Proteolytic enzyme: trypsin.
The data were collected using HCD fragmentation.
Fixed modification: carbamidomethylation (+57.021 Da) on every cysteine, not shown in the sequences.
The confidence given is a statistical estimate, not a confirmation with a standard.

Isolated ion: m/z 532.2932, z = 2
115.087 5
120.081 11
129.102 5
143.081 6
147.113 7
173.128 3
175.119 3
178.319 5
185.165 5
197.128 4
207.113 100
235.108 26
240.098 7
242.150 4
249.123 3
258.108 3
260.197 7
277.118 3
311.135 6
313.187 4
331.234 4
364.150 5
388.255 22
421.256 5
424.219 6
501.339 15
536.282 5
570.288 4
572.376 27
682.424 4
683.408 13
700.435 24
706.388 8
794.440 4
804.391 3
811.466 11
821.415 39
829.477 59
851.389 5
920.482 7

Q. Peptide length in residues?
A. 10 residues long.

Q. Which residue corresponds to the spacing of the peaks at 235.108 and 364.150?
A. Between the peaks lies a gap of 129.042, matching glutamate (E), for which the residue mass is 129.043.

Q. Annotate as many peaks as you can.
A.
- 207.113: a2
- 829.477: y8
- 572.376: y6
- 235.108: b2
- 700.435: y7
- 388.255: y4
- 501.339: y5
- 683.408: y7-NH3
- 811.466: y8-H2O
- 120.081: F immonium
- 147.113: y1
- 240.098: int. EQ-H2O
- 260.197: y2
- 364.150: b3
- 129.102: y1-H2O
- 331.234: y3
- 313.187: int. QAL
- 242.150: int. ALG
- 258.108: int. EQ
- 277.118: int. FE
- 249.123: int. FE-CO
- 804.391: b8

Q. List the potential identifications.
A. SFEQALGALK
Probability correct: 0.99

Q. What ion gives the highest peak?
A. The ion a2 gives the peak at m/z 207.113; it corresponds to the first 2 residues (SF), charge 1+, minus CO.

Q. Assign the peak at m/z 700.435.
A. mz=700.435; ion=y7; description=the last 7 residues (QALGALK), charge 1+

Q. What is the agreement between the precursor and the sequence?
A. The calculated m/z equals 532.2928; accordingly, the error equals +0.8 ppm.

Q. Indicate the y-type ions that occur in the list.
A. y1, y2, y3, y4, y5, y6, y7 and y8.